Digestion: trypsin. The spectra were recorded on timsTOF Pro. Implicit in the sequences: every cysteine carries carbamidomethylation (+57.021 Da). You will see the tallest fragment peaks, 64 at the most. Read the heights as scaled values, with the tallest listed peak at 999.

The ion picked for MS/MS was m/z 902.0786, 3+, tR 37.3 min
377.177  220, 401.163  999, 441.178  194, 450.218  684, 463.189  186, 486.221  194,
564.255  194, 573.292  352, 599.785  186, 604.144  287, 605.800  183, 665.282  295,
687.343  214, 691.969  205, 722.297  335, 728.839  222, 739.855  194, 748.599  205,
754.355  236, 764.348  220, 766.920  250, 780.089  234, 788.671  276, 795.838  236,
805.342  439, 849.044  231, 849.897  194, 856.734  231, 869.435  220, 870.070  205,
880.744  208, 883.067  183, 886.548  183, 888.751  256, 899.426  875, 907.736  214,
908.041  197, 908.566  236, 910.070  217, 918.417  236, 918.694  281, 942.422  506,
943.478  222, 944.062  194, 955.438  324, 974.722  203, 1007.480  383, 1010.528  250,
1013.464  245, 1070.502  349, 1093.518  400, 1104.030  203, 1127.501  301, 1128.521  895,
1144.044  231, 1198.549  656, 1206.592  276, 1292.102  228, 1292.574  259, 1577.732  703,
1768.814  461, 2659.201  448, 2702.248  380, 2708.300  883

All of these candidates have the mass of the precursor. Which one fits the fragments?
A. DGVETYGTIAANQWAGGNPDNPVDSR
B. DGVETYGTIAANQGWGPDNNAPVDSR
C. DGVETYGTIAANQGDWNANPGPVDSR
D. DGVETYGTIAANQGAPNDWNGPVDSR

It is A, DGVETYGTIAANQWAGGNPDNPVDSR.

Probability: 0.99
Peak labels:
377.177,y3
573.292,y5
687.343,y6
899.426,y8
450.218,y8^2
1013.464,y9
1070.502,y10
1127.501,y11
564.255,y11^2
1198.549,y12
599.785,y12^2
1768.814,y17
401.163,b4
665.282,b6
722.297,b7
1007.480,b10
1577.732,b15
1093.518,y21-NH3^2
1144.044,y22-NH3^2
805.342,b8-H2O
918.417,b9-H2O
441.178,internal NPDN